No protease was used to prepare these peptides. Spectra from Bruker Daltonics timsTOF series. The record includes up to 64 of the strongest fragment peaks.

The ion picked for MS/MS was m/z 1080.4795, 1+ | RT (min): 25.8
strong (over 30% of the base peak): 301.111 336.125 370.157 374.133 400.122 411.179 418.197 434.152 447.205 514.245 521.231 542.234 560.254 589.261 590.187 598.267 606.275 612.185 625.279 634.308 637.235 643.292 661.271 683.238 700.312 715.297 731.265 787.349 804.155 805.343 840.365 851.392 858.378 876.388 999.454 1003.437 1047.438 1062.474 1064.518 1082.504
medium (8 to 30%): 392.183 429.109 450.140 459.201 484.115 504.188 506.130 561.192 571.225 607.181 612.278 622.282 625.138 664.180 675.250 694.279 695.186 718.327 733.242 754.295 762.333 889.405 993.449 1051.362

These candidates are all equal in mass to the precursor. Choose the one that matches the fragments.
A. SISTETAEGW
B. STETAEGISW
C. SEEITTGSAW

Selected: C, SEEITTGSAW. The b and y ion matches total 2 for A, 2 for B and 8 for C.

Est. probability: 99%
Peak assignments:
| m/z | ion |
|---|---|
| 876.388 | b9 |
| 858.378 | b9-H2O |
| 787.349 | b8-H2O |
| 700.312 | b7-H2O |
| 1062.474 | p-H2O |
| 542.234 | b5-H2O |
| 521.231 | y5 |
| 805.343 | b8 |
| 560.254 | b5 |
| 643.292 | b6-H2O |
| 622.282 | y6 |
| 718.327 | b7 |
| 993.449 | y9 |
| 459.201 | b4 |